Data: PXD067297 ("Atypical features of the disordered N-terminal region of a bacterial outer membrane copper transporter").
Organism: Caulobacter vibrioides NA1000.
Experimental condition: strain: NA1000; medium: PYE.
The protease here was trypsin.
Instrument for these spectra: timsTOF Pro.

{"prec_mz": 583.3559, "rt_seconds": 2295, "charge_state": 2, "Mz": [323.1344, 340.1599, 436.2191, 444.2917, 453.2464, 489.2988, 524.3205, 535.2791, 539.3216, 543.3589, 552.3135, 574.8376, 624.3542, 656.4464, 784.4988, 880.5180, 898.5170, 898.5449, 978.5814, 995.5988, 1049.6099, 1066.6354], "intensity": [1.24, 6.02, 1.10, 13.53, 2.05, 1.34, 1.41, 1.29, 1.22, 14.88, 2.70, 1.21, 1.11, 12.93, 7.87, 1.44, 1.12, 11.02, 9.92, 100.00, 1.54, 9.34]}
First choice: VAPNQLVGVLR (0.99)
Formula: C52H92N16O14
Calculated monoisotopic mass: 1164.6979 Da
Precursor mass error: -0.6 ppm
Intensity explained: 90%
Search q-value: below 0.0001
Observed mass: 1164.697 Da
Stretches of unproven order: G8-R11
Fragment matches: 995.5988 (y9+), 543.3589 (y5+), 444.2917 (y4+), 656.4464 (y6+), 898.5449 (y8+), 1066.6354 (y10+), 784.4988 (y7+), 340.1599 (int. PNQ), 552.3135 (int. PNQLV), 453.2464 (int. PNQL), 1049.6099 (y10-NH3+), 574.8376 (precursor-NH3++)